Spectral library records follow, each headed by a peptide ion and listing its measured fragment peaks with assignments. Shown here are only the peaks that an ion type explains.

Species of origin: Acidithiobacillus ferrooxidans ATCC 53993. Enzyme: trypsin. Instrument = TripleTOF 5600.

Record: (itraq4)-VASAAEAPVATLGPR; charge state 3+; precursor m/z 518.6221
145.109 49 intact tag
175.119 22 y1+
216.184 21 a1+
244.181 33 b1+
255.150 33 y2-NH3+
268.164 23 internal APV
272.160 22 internal VAT
312.167 34 y3-NH3+
315.210 19 b2+
329.195 31 y3+
374.251 23 a3+
384.241 38 b3-H2O+
402.245 44 b3+
425.250 19 y4-NH3+
442.274 28 y4+
445.285 16 a4+
455.275 59 b4-H2O+
473.287 74 b4+
543.327 37 y5+
544.317 62 b5+
614.358 100 y6+
645.368 19 a6+
673.356 61 b6+
713.427 68 y7+
744.402 21 b7+
810.482 76 y8+
Certainty: very strong, 99%

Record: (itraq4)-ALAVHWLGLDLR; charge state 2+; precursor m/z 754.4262
110.073 37 Imm-H
145.106 33 intact tag
216.148 28 b1+
288.201 100 y2+
400.269 73 b3+
499.337 24 b4+
636.383 39 b5+
872.489 28 y7+
1009.546 71 y8+
1108.616 32 y9+
1179.640 44 y10+
1292.731 30 y11+
Certainty: strong, 90%

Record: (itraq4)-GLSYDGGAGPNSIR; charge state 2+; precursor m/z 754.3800
175.116 20 y1+
315.219 21 b2+
375.241 13 y3+
384.241 38 b3-H2O+
402.243 17 b3+
569.303 12 y5-NH3+
586.329 10 y5+
643.359 19 y6+
680.335 52 b5+
745.862 10 parent-NH3++
771.409 10 y8+
794.374 41 b7+
810.426 10 y9-H2O+
828.432 100 y9+
865.407 29 b8+
922.428 14 b9+
1089.476 5 y11-NH3+
1106.514 61 y11+
1193.561 50 y12+
1306.638 19 y13+
Certainty: very strong, 99%